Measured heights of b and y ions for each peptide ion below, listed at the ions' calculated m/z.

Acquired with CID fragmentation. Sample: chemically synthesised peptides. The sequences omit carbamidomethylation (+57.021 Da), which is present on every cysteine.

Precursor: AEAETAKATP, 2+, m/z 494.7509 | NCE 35
m/z 201.087 (I=7) [b2]  m/z 217.118 (I=4) [y2]  m/z 272.124 (I=2) [b3]  m/z 288.155 (I=1) [y3]  m/z 386.695 (I=3) [b8^2+]  m/z 394.711 (I=3) [y8^2+]  m/z 401.167 (I=6) [b4]  m/z 416.250 (I=5) [y4]  m/z 437.219 (I=27) [b9^2+]  m/z 459.232 (I=2) [y9^2+]
m/z 487.287 (I=11) [y5]  m/z 502.214 (I=1) [b5]  m/z 573.251 (I=7) [b6]  m/z 588.335 (I=7) [y6]  m/z 701.346 (I=2) [b7]  m/z 717.378 (I=4) [y7]  m/z 772.384 (I=9) [b8]  m/z 788.415 (I=16) [y8]  m/z 873.431 (I=100) [b9]

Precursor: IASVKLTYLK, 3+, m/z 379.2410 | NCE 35
m/z 185.128 (I=10) [b2]  m/z 319.200 (I=2) [y5^2+]  m/z 383.247 (I=1) [y6^2+]  m/z 432.781 (I=2) [y7^2+]  m/z 476.297 (I=100) [y8^2+]  m/z 511.816 (I=35) [y9^2+]  m/z 524.308 (I=1) [y4]  m/z 637.392 (I=1) [y5]

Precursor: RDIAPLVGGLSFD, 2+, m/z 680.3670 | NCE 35
m/z 272.135 (I=2) [b2]  m/z 281.113 (I=11) [y2]  m/z 368.145 (I=12) [y3]  m/z 383.235 (I=2) [b7^2+]  m/z 385.219 (I=6) [b3]  m/z 411.745 (I=2) [b8^2+]  m/z 440.256 (I=8) [b9^2+]  m/z 456.257 (I=51) [b4]  m/z 481.229 (I=4) [y4]  m/z 496.798 (I=17) [b10^2+]
m/z 538.251 (I=5) [y5]  m/z 540.314 (I=20) [b11^2+]  m/z 553.309 (I=3) [b5]  m/z 595.272 (I=61) [y6]  m/z 613.848 (I=31) [b12^2+]  m/z 666.393 (I=18) [b6]  m/z 694.341 (I=14) [y7]  m/z 765.462 (I=100) [b7]  m/z 807.425 (I=3) [y8]  m/z 822.483 (I=9) [b8]
m/z 879.505 (I=14) [b9]  m/z 904.477 (I=60) [y9]  m/z 975.515 (I=8) [y10]  m/z 992.589 (I=46) [b10]  m/z 1079.621 (I=30) [b11]

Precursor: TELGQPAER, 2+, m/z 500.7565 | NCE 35
m/z 175.119 (I=5) [y1]  m/z 231.098 (I=66) [b2]  m/z 300.659 (I=2) [y5^2+]  m/z 304.162 (I=3) [y2]  m/z 344.182 (I=23) [b3]  m/z 375.199 (I=1) [y3]  m/z 385.711 (I=27) [y7^2+]  m/z 401.203 (I=7) [b4]  m/z 450.233 (I=2) [y8^2+]  m/z 472.251 (I=94) [y4]
m/z 529.262 (I=30) [b5]  m/z 600.310 (I=13) [y5]  m/z 657.331 (I=64) [y6]  m/z 697.352 (I=1) [b7]  m/z 770.416 (I=100) [y7]  m/z 826.394 (I=3) [b8]

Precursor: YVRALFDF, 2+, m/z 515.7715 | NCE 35
m/z 166.086 (I=46) [y1]  m/z 245.642 (I=4) [b4^2+]  m/z 263.139 (I=50) [b2]  m/z 281.113 (I=55) [y2]  m/z 375.719 (I=3) [b6^2+]  m/z 384.706 (I=3) [y6^2+]  m/z 419.240 (I=37) [b3]  m/z 428.182 (I=38) [y3]  m/z 433.232 (I=93) [b7^2+]  m/z 434.240 (I=7) [y7^2+]
m/z 490.277 (I=5) [b4]  m/z 541.266 (I=3) [y4]  m/z 603.361 (I=67) [b5]  m/z 612.303 (I=7) [y5]  m/z 750.430 (I=88) [b6]  m/z 768.404 (I=49) [y6]  m/z 865.457 (I=100) [b7]  m/z 867.472 (I=5) [y7]

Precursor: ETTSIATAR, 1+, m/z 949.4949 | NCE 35
m/z 347.204 (I=6) [y3]  m/z 418.241 (I=11) [y4]  m/z 419.177 (I=1) [b4]  m/z 531.325 (I=9) [y5]  m/z 532.261 (I=2) [b5]  m/z 603.298 (I=4) [b6]  m/z 618.357 (I=10) [y6]  m/z 704.346 (I=4) [b7]  m/z 719.405 (I=13) [y7]  m/z 775.383 (I=3) [b8]
m/z 820.452 (I=100) [y8]

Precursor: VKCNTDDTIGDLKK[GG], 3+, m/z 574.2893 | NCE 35
m/z 228.171 (I=2) [b2]  m/z 261.156 (I=5) [y1]  m/z 302.150 (I=3) [b5^2+]  m/z 309.184 (I=1) [y4^2+]  m/z 337.695 (I=3) [y5^2+]  m/z 359.663 (I=2) [b6^2+]  m/z 388.201 (I=2) [b3]  m/z 389.251 (I=5) [y2]  m/z 394.237 (I=12) [y6^2+]  m/z 417.177 (I=6) [b7^2+]
m/z 444.761 (I=5) [y7^2+]  m/z 467.700 (I=18) [b8^2+]  m/z 502.244 (I=21) [b4]  m/z 524.242 (I=18) [b9^2+]  m/z 552.753 (I=19) [b10^2+]  m/z 603.292 (I=2) [b5]  m/z 610.267 (I=10) [b11^2+]  m/z 617.362 (I=17) [y4]  m/z 666.809 (I=2) [b12^2+]  m/z 667.333 (I=1) [y11^2+]
m/z 674.383 (I=100) [y5]  m/z 718.319 (I=3) [b6]  m/z 730.856 (I=8) [b13^2+]  m/z 747.349 (I=14) [y12^2+]  m/z 787.467 (I=18) [y6]  m/z 811.396 (I=1) [y13^2+]  m/z 833.346 (I=12) [b7]  m/z 888.515 (I=2) [y7]  m/z 934.393 (I=18) [b8]  m/z 1003.542 (I=2) [y8]
m/z 1047.478 (I=1) [b9]

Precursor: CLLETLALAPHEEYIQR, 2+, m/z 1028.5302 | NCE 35
m/z 387.206 (I=2) [b3]  m/z 516.249 (I=3) [b4]  m/z 571.783 (I=3) [y9^2+]  m/z 579.325 (I=5) [y4]  m/z 617.296 (I=1) [b5]  m/z 708.367 (I=7) [y5]  m/z 720.386 (I=3) [y12^2+]  m/z 730.380 (I=3) [b6]  m/z 770.910 (I=2) [y13^2+]  m/z 801.417 (I=7) [b7]
m/z 835.431 (I=2) [y14^2+]  m/z 837.410 (I=4) [y6]  m/z 877.445 (I=1) [b15^2+]  m/z 891.973 (I=6) [y15^2+]  m/z 914.502 (I=9) [b8]  m/z 941.474 (I=3) [b16^2+]  m/z 974.469 (I=8) [y7]  m/z 985.539 (I=14) [b9]  m/z 1071.522 (I=100) [y8]  m/z 1142.559 (I=61) [y9]
m/z 1219.650 (I=1) [b11]  m/z 1255.643 (I=27) [y10]  m/z 1326.680 (I=23) [y11]  m/z 1348.693 (I=2) [b12]  m/z 1439.764 (I=5) [y12]  m/z 1477.736 (I=2) [b13]  m/z 1540.812 (I=3) [y13]  m/z 1640.799 (I=1) [b14]  m/z 1669.854 (I=1) [y14]  m/z 1753.883 (I=1) [b15]
m/z 1881.942 (I=2) [b16]

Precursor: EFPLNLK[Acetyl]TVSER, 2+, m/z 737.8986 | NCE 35
m/z 277.118 (I=1) [b2]  m/z 304.162 (I=2) [y2]  m/z 391.194 (I=15) [y3]  m/z 490.262 (I=4) [y4]  m/z 591.310 (I=23) [y5]  m/z 599.843 (I=100) [y10^2+]  m/z 601.298 (I=2) [b5]  m/z 714.382 (I=4) [b6]  m/z 761.415 (I=18) [y6]  m/z 874.499 (I=9) [y7]
m/z 884.488 (I=3) [b7]  m/z 988.542 (I=12) [y8]  m/z 1084.604 (I=3) [b9]  m/z 1101.626 (I=1) [y9]  m/z 1198.679 (I=7) [y10]

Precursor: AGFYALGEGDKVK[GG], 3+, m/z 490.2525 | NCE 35
m/z 244.663 (I=4) [y3^2+]  m/z 261.156 (I=34) [y1]  m/z 276.134 (I=20) [b3]  m/z 302.177 (I=4) [y4^2+]  m/z 330.687 (I=15) [y5^2+]  m/z 360.224 (I=12) [y2]  m/z 395.209 (I=9) [y6^2+]  m/z 423.719 (I=77) [y7^2+]  m/z 439.198 (I=23) [b4]  m/z 480.261 (I=37) [y8^2+]
m/z 510.235 (I=25) [b5]  m/z 515.780 (I=58) [y9^2+]  m/z 555.267 (I=4) [b11^2+]  m/z 597.312 (I=96) [y10^2+]  m/z 603.346 (I=14) [y4]  m/z 604.801 (I=10) [b12^2+]  m/z 623.319 (I=44) [b6]  m/z 660.367 (I=52) [y5]  m/z 670.846 (I=100) [y11^2+]  m/z 680.340 (I=7) [b7]
m/z 699.357 (I=30) [y12^2+]  m/z 789.410 (I=5) [y6]  m/z 809.383 (I=6) [b8]  m/z 846.432 (I=12) [y7]  m/z 959.516 (I=1) [y8]  m/z 981.431 (I=1) [b10]  m/z 1109.526 (I=3) [b11]